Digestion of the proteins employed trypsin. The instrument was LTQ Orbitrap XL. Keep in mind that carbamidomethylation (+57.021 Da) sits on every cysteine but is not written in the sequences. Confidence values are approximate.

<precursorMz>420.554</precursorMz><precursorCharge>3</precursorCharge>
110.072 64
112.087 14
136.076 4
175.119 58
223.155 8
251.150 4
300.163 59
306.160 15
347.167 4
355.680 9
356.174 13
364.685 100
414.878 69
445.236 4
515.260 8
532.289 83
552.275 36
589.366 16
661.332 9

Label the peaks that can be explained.
110.072 H immonium, 112.087 R-NH3 immonium, 175.119 y1, 300.163 y4++, 355.680 y5-H2O++, 356.174 y5-NH3++, 364.685 y5++, 414.878 p-NH3+++, 445.236 y3-NH3, 515.260 b4-NH3, 532.289 b4, 552.275 y8++, 661.332 b5

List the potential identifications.
RFIDEHMRR
ID confidence: 0.95